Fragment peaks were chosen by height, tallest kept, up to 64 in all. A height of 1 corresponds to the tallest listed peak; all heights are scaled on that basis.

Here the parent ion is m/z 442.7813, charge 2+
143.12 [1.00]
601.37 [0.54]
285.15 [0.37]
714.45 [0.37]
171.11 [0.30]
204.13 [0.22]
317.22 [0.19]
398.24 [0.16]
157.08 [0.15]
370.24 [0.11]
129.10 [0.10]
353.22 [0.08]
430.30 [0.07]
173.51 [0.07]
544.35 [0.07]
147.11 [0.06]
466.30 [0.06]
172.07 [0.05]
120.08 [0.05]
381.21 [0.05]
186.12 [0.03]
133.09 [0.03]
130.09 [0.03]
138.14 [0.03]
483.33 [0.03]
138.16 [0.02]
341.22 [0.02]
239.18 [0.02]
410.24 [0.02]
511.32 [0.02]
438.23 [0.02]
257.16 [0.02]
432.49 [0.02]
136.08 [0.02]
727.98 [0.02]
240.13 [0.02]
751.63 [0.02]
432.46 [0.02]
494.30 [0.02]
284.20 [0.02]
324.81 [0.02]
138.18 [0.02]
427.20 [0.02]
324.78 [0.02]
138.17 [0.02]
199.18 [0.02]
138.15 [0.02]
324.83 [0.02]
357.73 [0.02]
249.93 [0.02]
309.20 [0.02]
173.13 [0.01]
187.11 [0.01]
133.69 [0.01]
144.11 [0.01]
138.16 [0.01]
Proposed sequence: GLLGNLLGK (99%)
Modifications: none | Formula: C40H73N11O11 | Precursor mass error: -1.2 ppm | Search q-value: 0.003 | Neutral mass: 883.548 Da
What each peak is:
m/z 129.10: y1-H2O
m/z 130.09: y1-NH3
m/z 143.12: a2
m/z 147.11: y1
m/z 171.11: b2
m/z 172.07: int GN
m/z 186.12: y2-H2O
m/z 187.11: y2-NH3
m/z 204.13: y2
m/z 284.20: b3
m/z 285.15: int LGN
m/z 317.22: y3
m/z 341.22: b4
m/z 357.73: y7(2+)
m/z 398.24: int LLGN
m/z 430.30: y4
m/z 438.23: b5-NH3
m/z 544.35: y5
m/z 601.37: y6
m/z 714.45: y7

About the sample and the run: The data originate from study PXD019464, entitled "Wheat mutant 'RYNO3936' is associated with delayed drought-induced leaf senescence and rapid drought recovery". Origin (species): Triticum aestivum. Experimental condition: material: leaf. Enzyme: trypsin. The measurements were made on Orbitrap Fusion.